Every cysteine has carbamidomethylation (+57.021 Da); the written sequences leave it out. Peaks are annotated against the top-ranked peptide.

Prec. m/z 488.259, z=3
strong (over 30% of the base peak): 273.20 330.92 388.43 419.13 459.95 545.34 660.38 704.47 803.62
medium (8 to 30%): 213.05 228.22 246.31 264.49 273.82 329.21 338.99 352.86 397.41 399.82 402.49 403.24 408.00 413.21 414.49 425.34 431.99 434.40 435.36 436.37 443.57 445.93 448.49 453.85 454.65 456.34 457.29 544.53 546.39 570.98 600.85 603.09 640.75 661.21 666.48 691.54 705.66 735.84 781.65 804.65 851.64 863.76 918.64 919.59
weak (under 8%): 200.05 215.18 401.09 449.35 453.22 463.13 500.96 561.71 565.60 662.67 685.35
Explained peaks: 246.31 y2, 545.34 y5, 273.20 y5²⁺, 660.38 y6, 330.92 y6²⁺, 704.47 b6, 352.86 b6²⁺, 803.62 b7, 402.49 b7²⁺, 918.64 b8, 459.95 b8²⁺, 228.22 y2-H2O, 546.39 y5 isotope, 661.21 y6 isotope, 705.66 b6 isotope, 804.65 b7 isotope, 919.59 b8 isotope
Best candidate: TRLLGYVDPSDAR
Conf.: confident
Modified residues: none
Calculated mass: 1461.7576 Da
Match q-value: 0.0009
Measured neutral mass: 1461.755 Da

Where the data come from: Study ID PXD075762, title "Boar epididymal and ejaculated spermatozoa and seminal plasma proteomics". The analysed material came from Sus scrofa domesticus. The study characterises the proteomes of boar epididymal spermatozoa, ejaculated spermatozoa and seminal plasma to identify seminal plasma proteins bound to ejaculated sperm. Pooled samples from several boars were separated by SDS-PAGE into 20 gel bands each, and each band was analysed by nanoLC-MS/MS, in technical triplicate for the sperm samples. Recorded for this sample: strain: Pietrain; material: ejaculated spermatozoa; health: mature fertile; fraction: gel band 16; extract: SDS extraction, SDS-PAGE in-gel tryptic digest. Proteolysis: trypsin. Peptides were fragmented with CID and the spectra were recorded on LTQ Orbitrap Velos. Fragment masses are of low resolution, good to about 0.5 m/z.